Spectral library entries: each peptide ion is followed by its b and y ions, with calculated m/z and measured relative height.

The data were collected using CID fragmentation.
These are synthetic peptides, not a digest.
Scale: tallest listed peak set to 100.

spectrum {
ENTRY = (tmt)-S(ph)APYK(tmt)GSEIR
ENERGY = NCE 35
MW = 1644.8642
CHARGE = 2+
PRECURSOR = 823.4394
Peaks
288.203 ... 83 "y(2)+"; 397.169 ... 44 "b(1)+"; 417.246 ... 9 "y(3)+"; 459.782 ... 4 "y(6)++"; 468.206 ... 8 "b(2)+"; 504.278 ... 10 "y(4)+"; 541.314 ... 2 "y(7)++"; 543.293 ... 7 "b(5)++";
561.299 ... 43 "y(5)+"; 589.840 ... 23 "y(8)++"; 615.320 ... 6 "b(7)++"; 625.359 ... 94 "y(9)++"; 679.841 ... 8 "b(8)++"; 728.322 ... 28 "b(4)+"; 736.384 ... 17 "b(9)++"; 918.557 ... 11 "y(6)+";
1081.620 ... 1 "y(7)+"; 1085.580 ... 15 "b(5)+"; 1142.601 ... 1 "b(6)+"; 1178.673 ... 100 "y(8)+"; 1229.633 ... 7 "b(7)+"; 1249.710 ... 88 "y(9)+"; 1358.676 ... 28 "b(8)+"; 1471.760 ... 31 "b(9)+"
}

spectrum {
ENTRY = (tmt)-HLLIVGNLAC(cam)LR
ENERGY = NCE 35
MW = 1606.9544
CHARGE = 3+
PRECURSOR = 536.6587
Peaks
175.119 ... 2 "y(1)+"; 240.660 ... 1 "b(2)++"; 288.203 ... 4 "y(2)+"; 297.202 ... 17 "b(3)++"; 316.681 ... 1 "y(5)++"; 353.744 ... 70 "b(4)++"; 367.229 ... 3 "b(1)+"; 373.703 ... 3 "y(6)++";
402.213 ... 6 "y(7)++"; 403.279 ... 47 "b(5)++"; 431.789 ... 28 "b(6)++"; 448.234 ... 23 "y(3)+"; 451.747 ... 23 "y(8)++"; 480.313 ... 13 "b(2)+"; 488.811 ... 86 "b(7)++"; 508.289 ... 16 "y(9)++";
519.271 ... 76 "y(4)+"; 545.353 ... 100 "b(8)++"; 580.871 ... 32 "b(9)++"; 593.397 ... 39 "b(3)+"; 621.374 ... 1 "y(11)++"; 632.355 ... 13 "y(5)+"; 660.887 ... 9 "b(10)++"; 706.481 ... 40 "b(4)+";
717.429 ... 11 "b(11)++"; 746.398 ... 22 "y(6)+"; 803.419 ... 48 "y(7)+"; 805.550 ... 13 "b(5)+"; 862.571 ... 5 "b(6)+"; 902.488 ... 14 "y(8)+"; 976.614 ... 2 "b(7)+"; 1015.572 ... 2 "y(9)+"
}

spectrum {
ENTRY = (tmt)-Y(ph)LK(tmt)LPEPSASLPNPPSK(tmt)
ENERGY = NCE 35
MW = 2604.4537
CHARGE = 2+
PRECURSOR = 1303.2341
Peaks
376.276 ... 8 "y(1)+"; 463.308 ... 4 "y(2)+"; 473.200 ... 5 "b(1)+"; 560.361 ... 12 "y(3)+"; 570.335 ... 1 "y(9)++"; 586.284 ... 3 "b(2)+"; 657.413 ... 100 "y(4)+"; 726.898 ... 1 "y(12)++";
733.907 ... 1 "b(8)++"; 769.425 ... 1 "b(9)++"; 771.456 ... 5 "y(5)+"; 775.425 ... 1 "y(13)++"; 831.967 ... 3 "y(14)++"; 868.509 ... 70 "y(6)+"; 869.483 ... 24 "b(11)++"; 918.010 ... 3 "b(12)++";
943.542 ... 17 "b(3)+"; 975.031 ... 4 "b(13)++"; 981.593 ... 12 "y(7)+"; 1010.596 ... 5 "y(15)++"; 1023.557 ... 3 "b(14)++"; 1056.626 ... 60 "b(4)+"; 1067.138 ... 11 "y(16)++"; 1068.625 ... 12 "y(8)+";
1072.084 ... 2 "b(15)++"; 1115.600 ... 4 "b(16)++"; 1139.662 ... 12 "y(9)+"; 1153.679 ... 2 "b(5)+"; 1226.694 ... 6 "y(10)+"; 1282.721 ... 36 "b(6)+"; 1323.747 ... 29 "y(11)+"; 1379.774 ... 1 "b(7)+";
1452.790 ... 2 "y(12)+"; 1466.806 ... 2 "b(8)+"; 1537.843 ... 4 "b(9)+"; 1549.842 ... 43 "y(13)+"; 1662.926 ... 7 "y(14)+"; 1737.959 ... 14 "b(11)+"; 1835.012 ... 1 "b(12)+"; 1949.055 ... 43 "b(13)+"
}

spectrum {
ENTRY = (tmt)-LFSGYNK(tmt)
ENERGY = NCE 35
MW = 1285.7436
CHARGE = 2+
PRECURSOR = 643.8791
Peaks
343.254 ... 45 "b(1)+"; 376.276 ... 17 "y(1)+"; 472.756 ... 1 "y(6)++"; 490.319 ... 53 "y(2)+"; 577.355 ... 21 "b(3)+"; 634.376 ... 37 "b(4)+"; 653.382 ... 10 "y(3)+"; 710.403 ... 38 "y(4)+";
797.435 ... 85 "y(5)+"; 911.482 ... 15 "b(6)+"; 944.504 ... 100 "y(6)+"
}

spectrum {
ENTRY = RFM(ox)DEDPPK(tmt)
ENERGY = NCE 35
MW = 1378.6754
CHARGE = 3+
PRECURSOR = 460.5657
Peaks
237.168 ... 7 "y(2)++"; 285.694 ... 100 "y(3)++"; 304.177 ... 1 "b(2)+"; 343.208 ... 7 "y(4)++"; 348.145 ... 3 "b(5)++"; 376.276 ... 9 "y(1)+"; 405.658 ... 14 "b(6)++"; 407.729 ... 3 "y(5)++";
451.212 ... 15 "b(3)+"; 454.184 ... 3 "b(7)++"; 473.328 ... 38 "y(2)+"; 502.711 ... 3 "b(8)++"; 566.239 ... 3 "b(4)+"; 570.381 ... 9 "y(3)+"; 612.294 ... 2 "y(8)++"; 685.408 ... 1 "y(4)+";
695.282 ... 5 "b(5)+"; 810.309 ... 48 "b(6)+"; 907.361 ... 1 "b(7)+"
}

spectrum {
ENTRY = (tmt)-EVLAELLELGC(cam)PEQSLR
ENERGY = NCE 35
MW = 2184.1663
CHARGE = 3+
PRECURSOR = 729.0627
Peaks
288.203 ... 4 "y(2)+"; 316.672 ... 2 "y(5)++"; 359.213 ... 2 "b(1)+"; 365.198 ... 2 "y(6)++"; 375.235 ... 15 "y(3)+"; 445.213 ... 9 "y(7)++"; 458.281 ... 4 "b(2)+"; 473.724 ... 37 "y(8)++";
503.294 ... 35 "y(4)+"; 530.266 ... 13 "y(9)++"; 571.365 ... 7 "b(3)+"; 594.788 ... 20 "y(10)++"; 632.336 ... 9 "y(5)+"; 642.402 ... 13 "b(4)+"; 651.330 ... 13 "y(11)++"; 707.872 ... 100 "y(12)++";
771.445 ... 30 "b(5)+"; 772.393 ... 20 "y(13)++"; 807.911 ... 7 "y(14)++"; 864.453 ... 2 "y(15)++"; 884.529 ... 33 "b(6)+"; 889.420 ... 50 "y(7)+"; 913.988 ... 7 "y(16)++"; 946.441 ... 63 "y(8)+";
997.613 ... 22 "b(7)+"; 1059.525 ... 11 "y(9)+"; 1126.656 ... 20 "b(8)+"; 1188.568 ... 7 "y(10)+"; 1301.652 ... 4 "y(11)+"; 1456.792 ... 4 "b(11)+"
}

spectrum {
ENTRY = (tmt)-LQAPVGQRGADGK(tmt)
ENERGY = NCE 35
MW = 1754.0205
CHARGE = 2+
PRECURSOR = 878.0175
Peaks
343.254 ... 7 "b(1)+"; 376.276 ... 5 "y(1)+"; 433.297 ... 65 "y(2)+"; 471.313 ... 13 "b(2)+"; 542.350 ... 12 "b(3)+"; 548.324 ... 3 "y(3)+"; 568.841 ... 2 "b(9)++"; 604.359 ... 2 "b(10)++";
607.346 ... 1 "y(10)++"; 619.361 ... 2 "y(4)+"; 639.403 ... 3 "b(4)+"; 642.865 ... 3 "y(11)++"; 661.873 ... 100 "b(11)++"; 676.383 ... 7 "y(5)+"; 690.383 ... 2 "b(12)++"; 706.894 ... 2 "y(12)++";
738.471 ... 3 "b(5)+"; 795.493 ... 3 "b(6)+"; 832.484 ... 9 "y(6)+"; 923.551 ... 2 "b(7)+"; 1017.564 ... 4 "y(8)+"; 1079.652 ... 4 "b(8)+"; 1136.674 ... 1 "b(9)+"; 1207.711 ... 3 "b(10)+";
1213.685 ... 11 "y(10)+"; 1284.722 ... 6 "y(11)+"; 1322.738 ... 98 "b(11)+"; 1379.759 ... 2 "b(12)+"; 1412.781 ... 4 "y(12)+"
}

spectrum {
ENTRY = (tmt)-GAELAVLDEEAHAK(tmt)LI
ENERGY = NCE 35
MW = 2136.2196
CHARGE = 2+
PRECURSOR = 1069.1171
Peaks
358.229 ... 6 "b(2)+"; 487.271 ... 31 "b(3)+"; 570.335 ... 4 "y(8)++"; 600.355 ... 37 "b(4)+"; 602.444 ... 20 "y(3)+"; 627.848 ... 2 "y(9)++"; 671.393 ... 59 "b(5)+"; 673.481 ... 29 "y(4)+";
684.390 ... 2 "y(10)++"; 732.880 ... 4 "b(12)++"; 733.924 ... 2 "y(11)++"; 768.399 ... 8 "b(13)++"; 769.443 ... 8 "y(12)++"; 770.461 ... 55 "b(6)+"; 810.540 ... 35 "y(5)+"; 825.985 ... 4 "y(13)++";
881.577 ... 31 "y(6)+"; 883.545 ... 37 "b(7)+"; 890.506 ... 4 "y(14)++"; 926.025 ... 8 "y(15)++"; 947.028 ... 96 "b(14)++"; 998.572 ... 80 "b(8)+"; 1003.570 ... 100 "b(15)++"; 1010.620 ... 24 "y(7)+";
1127.615 ... 14 "b(9)+"; 1139.662 ... 51 "y(8)+"; 1254.689 ... 33 "y(9)+"; 1256.657 ... 27 "b(10)+"; 1327.694 ... 20 "b(11)+"; 1367.773 ... 47 "y(10)+"; 1464.753 ... 16 "b(12)+"; 1466.842 ... 29 "y(11)+";
1535.790 ... 10 "b(13)+"; 1537.879 ... 16 "y(12)+"; 1650.963 ... 12 "y(13)+"; 1780.005 ... 4 "y(14)+"; 1851.042 ... 2 "y(15)+"
}

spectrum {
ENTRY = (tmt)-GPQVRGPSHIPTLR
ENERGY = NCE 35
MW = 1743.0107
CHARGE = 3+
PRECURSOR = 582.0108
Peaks
175.119 ... 12 "y(1)+"; 287.192 ... 7 "b(1)+"; 288.203 ... 5 "y(2)+"; 368.727 ... 4 "y(6)++"; 384.244 ... 53 "b(2)+"; 389.251 ... 1 "y(3)+"; 412.751 ... 12 "b(6)++"; 460.769 ... 7 "y(8)++";
461.277 ... 4 "b(7)++"; 486.303 ... 66 "y(4)+"; 489.280 ... 16 "y(9)++"; 504.793 ... 7 "b(8)++"; 512.303 ... 15 "b(3)+"; 567.331 ... 92 "y(10)++"; 573.323 ... 70 "b(9)++"; 599.388 ... 16 "y(5)+";
611.371 ... 14 "b(4)+"; 616.865 ... 18 "y(11)++"; 629.865 ... 100 "b(10)++"; 678.391 ... 8 "b(11)++"; 680.894 ... 3 "y(12)++"; 729.420 ... 42 "y(13)++"; 736.446 ... 14 "y(6)+"; 767.473 ... 5 "b(5)+";
785.457 ... 84 "b(13)++"; 823.478 ... 4 "y(7)+"; 824.494 ... 3 "b(6)+"; 920.531 ... 12 "y(8)+"; 921.547 ... 5 "b(7)+"; 977.553 ... 25 "y(9)+"; 1008.579 ... 3 "b(8)+"; 1145.638 ... 3 "b(9)+";
1258.722 ... 4 "b(10)+"
}

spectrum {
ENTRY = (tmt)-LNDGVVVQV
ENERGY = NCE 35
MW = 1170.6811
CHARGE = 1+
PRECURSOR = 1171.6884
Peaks
343.254 ... 1 "b(1)+"; 457.297 ... 5 "b(2)+"; 572.324 ... 72 "b(3)+"; 629.346 ... 15 "b(4)+"; 728.414 ... 56 "b(5)+"; 827.482 ... 84 "b(6)+"; 829.441 ... 2 "y(8)+"; 926.551 ... 100 "b(7)+";
1054.609 ... 67 "b(8)+"
}

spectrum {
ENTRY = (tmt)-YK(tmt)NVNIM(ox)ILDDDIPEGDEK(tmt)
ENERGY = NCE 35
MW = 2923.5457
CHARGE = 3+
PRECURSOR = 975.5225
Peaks
376.276 ... 4 "y(1)+"; 452.235 ... 9 "y(6)++"; 482.305 ... 2 "b(4)++"; 505.318 ... 9 "y(2)+"; 508.777 ... 2 "y(7)++"; 539.326 ... 4 "b(5)++"; 595.869 ... 8 "b(6)++"; 669.386 ... 11 "b(7)++";
677.367 ... 7 "y(4)+"; 725.928 ... 21 "b(8)++"; 750.491 ... 4 "b(2)+"; 782.470 ... 10 "b(9)++"; 806.409 ... 4 "y(5)+"; 839.984 ... 25 "b(10)++"; 864.534 ... 1 "b(3)+"; 897.497 ... 18 "b(11)++";
903.462 ... 100 "y(6)+"; 924.461 ... 7 "y(14)++"; 955.011 ... 87 "b(12)++"; 963.603 ... 2 "b(4)+"; 1011.553 ... 99 "b(13)++"; 1016.546 ... 9 "y(7)+"; 1060.079 ... 2 "b(14)++"; 1077.646 ... 3 "b(5)+";
1124.600 ... 5 "b(15)++"; 1131.573 ... 10 "y(8)+"; 1153.111 ... 2 "b(16)++"; 1190.730 ... 3 "b(6)+"; 1210.625 ... 8 "b(17)++"; 1246.600 ... 9 "y(9)+"; 1275.146 ... 4 "b(18)++"; 1337.765 ... 1 "b(7)+";
1361.627 ... 9 "y(10)+"; 1474.711 ... 6 "y(11)+"; 1587.795 ... 1 "y(12)+"
}

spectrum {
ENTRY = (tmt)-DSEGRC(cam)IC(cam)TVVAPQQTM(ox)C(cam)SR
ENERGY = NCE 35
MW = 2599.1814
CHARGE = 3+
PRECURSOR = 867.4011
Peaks
345.197 ... 6 "b(1)+"; 512.221 ... 6 "y(8)++"; 561.272 ... 12 "b(3)+"; 654.797 ... 12 "b(9)++"; 704.332 ... 38 "b(10)++"; 753.866 ... 50 "b(11)++"; 789.384 ... 100 "b(12)++"; 901.940 ... 6 "b(14)++";
1020.466 ... 12 "y(17)++"; 1023.435 ... 38 "y(8)+"; 1094.472 ... 12 "y(9)+"; 1128.503 ... 12 "y(19)++"; 1193.540 ... 6 "y(10)+"; 1577.761 ... 6 "b(12)+"
}

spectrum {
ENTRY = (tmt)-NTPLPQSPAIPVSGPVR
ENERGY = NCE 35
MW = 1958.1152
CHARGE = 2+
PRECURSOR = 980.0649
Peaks
344.213 ... 14 "b(1)+"; 428.262 ... 3 "y(4)+"; 445.261 ... 24 "b(2)+"; 496.798 ... 1 "y(10)++"; 515.294 ... 6 "y(5)+"; 542.314 ... 3 "b(3)+"; 652.870 ... 4 "y(13)++"; 655.398 ... 49 "b(4)+";
711.415 ... 72 "y(7)+"; 752.450 ... 1 "b(5)+"; 808.462 ... 4 "y(16)++"; 824.499 ... 6 "y(8)+"; 880.509 ... 14 "b(6)+"; 895.536 ... 4 "y(9)+"; 967.541 ... 10 "b(7)+"; 992.589 ... 30 "y(10)+";
1079.621 ... 20 "y(11)+"; 1135.631 ... 11 "b(9)+"; 1207.679 ... 4 "y(12)+"; 1248.715 ... 38 "b(10)+"; 1304.732 ... 100 "y(13)+"; 1417.816 ... 4 "y(14)+"; 1444.836 ... 4 "b(12)+"; 1514.869 ... 54 "y(15)+";
1531.868 ... 1 "b(13)+"; 1615.917 ... 8 "y(16)+"; 1785.011 ... 3 "b(16)+"
}

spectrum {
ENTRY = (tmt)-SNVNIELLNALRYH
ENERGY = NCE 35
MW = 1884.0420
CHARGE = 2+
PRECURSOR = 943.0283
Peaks
317.202 ... 6 "b(1)+"; 319.140 ... 3 "y(2)+"; 431.245 ... 19 "b(2)+"; 443.748 ... 1 "y(7)++"; 475.241 ... 6 "y(3)+"; 500.290 ... 4 "y(8)++"; 530.314 ... 14 "b(3)+"; 564.812 ... 3 "y(9)++";
588.325 ... 6 "y(4)+"; 621.354 ... 3 "y(10)++"; 644.357 ... 40 "b(4)+"; 659.362 ... 16 "y(5)+"; 678.375 ... 1 "y(11)++"; 727.909 ... 1 "y(12)++"; 757.441 ... 26 "b(5)+"; 773.405 ... 34 "y(6)+";
783.962 ... 100 "b(12)++"; 784.931 ... 19 "y(13)++"; 865.494 ... 99 "b(13)++"; 886.483 ... 77 "b(6)+"; 999.567 ... 63 "b(7)+"; 1112.651 ... 20 "b(8)+"; 1128.616 ... 37 "y(9)+"; 1226.694 ... 14 "b(9)+";
1241.700 ... 16 "y(10)+"; 1297.731 ... 14 "b(10)+"; 1355.743 ... 27 "y(11)+"; 1410.815 ... 9 "b(11)+"; 1454.811 ... 9 "y(12)+"; 1566.917 ... 4 "b(12)+"; 1568.854 ... 7 "y(13)+"; 1729.980 ... 26 "b(13)+"
}